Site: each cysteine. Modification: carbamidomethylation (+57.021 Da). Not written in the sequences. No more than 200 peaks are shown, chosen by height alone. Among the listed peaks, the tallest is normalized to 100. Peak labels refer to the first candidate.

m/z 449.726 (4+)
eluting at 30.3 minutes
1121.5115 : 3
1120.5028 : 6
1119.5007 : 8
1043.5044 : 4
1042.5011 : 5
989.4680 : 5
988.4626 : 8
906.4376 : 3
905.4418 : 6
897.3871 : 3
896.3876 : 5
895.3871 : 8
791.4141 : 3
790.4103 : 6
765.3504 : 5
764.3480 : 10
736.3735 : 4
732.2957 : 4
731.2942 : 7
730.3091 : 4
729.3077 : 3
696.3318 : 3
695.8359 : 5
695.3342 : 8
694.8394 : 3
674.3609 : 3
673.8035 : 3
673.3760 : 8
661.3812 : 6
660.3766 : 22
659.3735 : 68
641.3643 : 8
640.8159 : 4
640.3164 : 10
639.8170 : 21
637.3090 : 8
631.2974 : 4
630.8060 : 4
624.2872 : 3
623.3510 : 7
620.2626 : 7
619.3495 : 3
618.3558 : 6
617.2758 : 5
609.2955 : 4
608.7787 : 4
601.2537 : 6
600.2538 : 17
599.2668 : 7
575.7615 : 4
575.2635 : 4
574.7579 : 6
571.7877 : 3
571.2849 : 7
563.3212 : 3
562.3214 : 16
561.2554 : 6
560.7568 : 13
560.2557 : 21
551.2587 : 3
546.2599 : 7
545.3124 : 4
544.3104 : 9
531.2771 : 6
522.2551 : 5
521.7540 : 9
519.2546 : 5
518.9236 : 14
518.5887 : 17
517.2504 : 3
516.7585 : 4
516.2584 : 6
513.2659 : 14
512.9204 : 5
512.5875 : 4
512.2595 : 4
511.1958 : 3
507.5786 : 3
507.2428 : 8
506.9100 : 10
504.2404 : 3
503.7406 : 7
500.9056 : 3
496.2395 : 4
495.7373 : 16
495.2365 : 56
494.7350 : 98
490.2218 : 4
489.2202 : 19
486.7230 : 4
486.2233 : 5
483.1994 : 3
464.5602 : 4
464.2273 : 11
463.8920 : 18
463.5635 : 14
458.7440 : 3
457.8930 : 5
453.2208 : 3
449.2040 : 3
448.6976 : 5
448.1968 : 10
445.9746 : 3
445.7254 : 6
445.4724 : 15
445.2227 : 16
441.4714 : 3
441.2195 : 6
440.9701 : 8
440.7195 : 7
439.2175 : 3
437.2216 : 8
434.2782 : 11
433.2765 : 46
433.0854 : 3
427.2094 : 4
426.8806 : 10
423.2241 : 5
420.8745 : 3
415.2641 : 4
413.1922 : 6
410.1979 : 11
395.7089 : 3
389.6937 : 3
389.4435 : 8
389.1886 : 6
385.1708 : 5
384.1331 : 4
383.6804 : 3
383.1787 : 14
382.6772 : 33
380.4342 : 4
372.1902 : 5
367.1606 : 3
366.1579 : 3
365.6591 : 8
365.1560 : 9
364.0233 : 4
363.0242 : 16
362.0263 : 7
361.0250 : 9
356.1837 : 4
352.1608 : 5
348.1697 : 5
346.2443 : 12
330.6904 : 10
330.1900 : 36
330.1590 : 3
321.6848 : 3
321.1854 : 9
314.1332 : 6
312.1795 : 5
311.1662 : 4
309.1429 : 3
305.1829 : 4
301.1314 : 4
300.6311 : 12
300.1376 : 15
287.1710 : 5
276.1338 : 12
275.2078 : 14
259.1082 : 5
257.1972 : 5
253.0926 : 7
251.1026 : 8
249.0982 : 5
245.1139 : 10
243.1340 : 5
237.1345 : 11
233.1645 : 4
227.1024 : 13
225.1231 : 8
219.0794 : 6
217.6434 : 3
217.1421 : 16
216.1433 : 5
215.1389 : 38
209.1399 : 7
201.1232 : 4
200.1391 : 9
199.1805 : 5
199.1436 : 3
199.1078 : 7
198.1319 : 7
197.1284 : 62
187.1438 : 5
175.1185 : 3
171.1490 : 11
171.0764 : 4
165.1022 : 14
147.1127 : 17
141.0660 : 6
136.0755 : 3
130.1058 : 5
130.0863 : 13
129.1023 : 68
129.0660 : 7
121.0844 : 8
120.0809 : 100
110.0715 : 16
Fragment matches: 147.1127 (y1), 275.2078 (y2), 346.2443 (y3), 433.2765 (y4), 217.1421 (y4++), 562.3214 (y5), 659.3735 (y6), 330.1900 (y6++), 790.4103 (y7), 395.7089 (y7++), 905.4418 (y8), 453.2208 (y8++), 1042.5011 (y9), 521.7540 (y9++), 348.1697 (y9+++), 571.2849 (y10++), 639.8170 (y11++), 426.8806 (y11+++), 518.5887 (y13+++), 243.1340 (b2), 503.7406 (b8++), 129.1023 (y1-H2O), 130.0863 (y1-NH3), 257.1972 (y2-H2O), 415.2641 (y4-H2O), 544.3104 (y5-H2O), 641.3643 (y6-H2O), 321.1854 (y6-H2O++), 630.8060 (y11-H2O++), 631.2974 (y11-NH3++), 694.8394 (y12-H2O++), 695.3342 (y12-NH3++), 225.1231 (b2-H2O), 372.1902 (b3-H2O), 637.3090 (b5-H2O), 736.3735 (b6-H2O), 437.2216 (b7-H2O++), 988.4626 (b8-H2O), 494.7350 (b8-H2O++), 1119.5007 (b9-H2O), 560.2557 (b9-H2O++), 608.7787 (b10-H2O++), 215.1389 (a2), 445.2227 (parent-H2O++++), 445.4724 (parent-NH3++++), 199.1078 (internal PE-CO), 200.1391 (internal AK), 209.1399 (internal HV-CO), 227.1024 (internal PE), 237.1345 (internal HV), 253.0926 (internal HD), 276.1338 (internal FQ), 287.1710 (internal SAK), 314.1332 (internal PES), 352.1608 (internal VHD), 384.1331 (internal HDM), 385.1708 (internal PESA), 413.1922 (internal FQH), 483.1994 (internal VHDM), 489.2202 (internal HVHD), 512.2595 (internal FQHV), 513.2659 (internal PESAK), 110.0715 (immonium H), 120.0809 (immonium F), 121.0844 (immonium F 13C), 130.1058 (y1-H2O 13C), 216.1433 (a2 13C), 217.6434 (y4++ 13C), 321.6848 (y6-H2O++ 13C), 330.6904 (y6++ 13C), 434.2782 (y4 13C), 445.7254 (parent-NH3++++ 13C), 445.9746 (parent-NH3++++ 13C2), 490.2218 (internal HVHD 13C), 495.2365 (b8-H2O++ 13C), 495.7373 (b8-H2O++ 13C2), 496.2395 (b8-H2O++ 13C3), 504.2404 (b8++ 13C), 518.9236 (y13+++ 13C), 519.2546 (y13+++ 13C2), 522.2551 (y9++ 13C), 545.3124 (y5-H2O 13C), 560.7568 (b9-H2O++ 13C), 561.2554 (b9-H2O++ 13C2), 563.3212 (y5 13C), 571.7877 (y10++ 13C), 640.3164 (y11++ 13C), 640.8159 (y11++ 13C2), 660.3766 (y6 13C), 661.3812 (y6 13C2), 695.8359 (y12-NH3++ 13C), 696.3318 (y12-NH3++ 13C2), 791.4141 (y7 13C), 906.4376 (y8 13C), 989.4680 (b8-H2O 13C), 1043.5044 (y9 13C), 1120.5028 (b9-H2O 13C), 1121.5115 (b9-H2O 13C2)
Leading candidate: ELFQHVHDMPESAKK
Reliability: 99%
Intensity explained: 64%; From protein: Rho GTPase-activating protein 19 (ARHGAP19, Q14CB8); Taxon: Homo sapiens; Neutral mass: 1794.875 Da

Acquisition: Material from Homo sapiens was analysed. Peptides were produced with trypsin as the protease. Fragmentation = HCD.